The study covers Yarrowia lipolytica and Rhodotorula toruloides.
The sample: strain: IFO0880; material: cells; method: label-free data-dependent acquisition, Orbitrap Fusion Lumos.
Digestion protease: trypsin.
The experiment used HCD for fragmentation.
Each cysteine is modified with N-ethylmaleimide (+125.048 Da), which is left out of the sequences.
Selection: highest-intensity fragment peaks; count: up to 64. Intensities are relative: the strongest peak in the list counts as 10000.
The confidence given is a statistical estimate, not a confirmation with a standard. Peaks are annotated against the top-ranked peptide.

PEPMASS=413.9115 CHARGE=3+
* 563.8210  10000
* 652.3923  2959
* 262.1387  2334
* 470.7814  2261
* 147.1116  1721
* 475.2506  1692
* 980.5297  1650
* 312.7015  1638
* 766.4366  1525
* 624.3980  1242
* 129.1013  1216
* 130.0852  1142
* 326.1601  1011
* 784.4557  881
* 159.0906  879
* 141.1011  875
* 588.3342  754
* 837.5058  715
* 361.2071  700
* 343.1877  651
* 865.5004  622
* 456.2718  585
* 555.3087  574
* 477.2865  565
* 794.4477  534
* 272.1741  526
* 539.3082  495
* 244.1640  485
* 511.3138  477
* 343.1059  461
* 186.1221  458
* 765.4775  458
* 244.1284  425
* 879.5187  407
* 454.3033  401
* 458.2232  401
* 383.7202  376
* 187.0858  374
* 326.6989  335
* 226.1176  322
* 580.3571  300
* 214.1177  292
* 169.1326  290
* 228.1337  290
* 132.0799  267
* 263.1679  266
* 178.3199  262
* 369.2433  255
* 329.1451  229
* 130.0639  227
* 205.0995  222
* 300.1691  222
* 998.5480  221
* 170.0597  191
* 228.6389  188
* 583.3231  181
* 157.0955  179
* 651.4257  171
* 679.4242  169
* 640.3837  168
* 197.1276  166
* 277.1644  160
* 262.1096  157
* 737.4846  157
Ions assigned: y9²⁺ = 563.8210 | b5 = 652.3923 | y2 = 262.1387 | y8²⁺ = 470.7814 | y1 = 147.1116 | y4 = 475.2506 | a5 = 624.3980 | y1-H2O = 129.1013 | y1-NH3 = 130.0852 | y7 = 784.4557 | Imm-W = 159.0906 | y5 = 588.3342 | y3 = 361.2071 | internal WR = 343.1877 | b3 = 456.2718 | y9-NH3²⁺ = 555.3087 | a2 = 272.1741 | internal WRPV = 539.3082 | internal NV-CO = 186.1221 | b6 = 765.4775 | y2-H2O = 244.1284 | b7 = 879.5187 | y4-NH3 = 458.2232 | b5²⁺ = 326.6989 | internal NV = 214.1177 | internal PV-CO = 169.1326 | internal IN = 228.1337 | internal NVD = 329.1451 | b2 = 300.1691 | b3²⁺ = 228.6389 | internal PV = 197.1276 | b4²⁺ = 277.1644 | a6 = 737.4846
Potential peptides:
1. LWRPVINVDK (0.99)
Modified residues: none | Calculated mass: 1238.7135 Da | Matched intensity: 70% | Bond coverage: 9 of 9 | Peptide ends: one end was not made by the enzyme